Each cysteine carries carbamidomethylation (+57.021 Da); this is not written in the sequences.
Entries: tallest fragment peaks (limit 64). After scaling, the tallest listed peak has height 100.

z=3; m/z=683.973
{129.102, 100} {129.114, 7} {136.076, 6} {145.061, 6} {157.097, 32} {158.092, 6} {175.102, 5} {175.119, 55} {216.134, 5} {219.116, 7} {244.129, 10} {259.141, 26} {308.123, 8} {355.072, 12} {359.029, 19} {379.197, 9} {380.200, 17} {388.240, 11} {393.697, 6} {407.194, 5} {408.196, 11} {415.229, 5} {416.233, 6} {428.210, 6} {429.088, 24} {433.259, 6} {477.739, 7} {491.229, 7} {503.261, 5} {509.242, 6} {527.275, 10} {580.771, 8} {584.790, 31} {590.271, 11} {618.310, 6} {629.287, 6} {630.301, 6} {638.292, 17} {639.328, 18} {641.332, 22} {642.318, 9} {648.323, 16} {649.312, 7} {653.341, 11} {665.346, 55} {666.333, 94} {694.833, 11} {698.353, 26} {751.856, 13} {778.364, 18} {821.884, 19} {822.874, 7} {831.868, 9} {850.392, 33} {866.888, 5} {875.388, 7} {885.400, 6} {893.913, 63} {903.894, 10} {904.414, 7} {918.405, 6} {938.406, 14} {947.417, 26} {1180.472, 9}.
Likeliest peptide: GVSGSCNIDVVCP(ox)EGDGRR (confidence 50%) or none of these (confidence 50%)
Fragment matches: 175.119 -> y1 | 388.240 -> y3 | 503.261 -> y4 | 580.771 -> y10++ | 638.292 -> y11++ | 694.833 -> y12++ | 751.856 -> y13++ | 831.868 -> y14++ | 875.388 -> y15++ | 903.894 -> y16++ | 947.417 -> y17++ | 157.097 -> b2 | 244.129 -> b3 | 938.406 -> b18++ | 158.092 -> y1-NH3 | 629.287 -> y11-H2O++ | 822.874 -> y14-H2O++ | 129.102 -> a2 | 216.134 -> a3 | 129.114 -> imm(R)

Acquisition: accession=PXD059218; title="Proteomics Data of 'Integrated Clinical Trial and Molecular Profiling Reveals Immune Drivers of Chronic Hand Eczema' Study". The sample originates from Homo sapiens. Protein digestion was performed with trypsin. Fragment spectra were generated by HCD and measured on Orbitrap Exploris 480.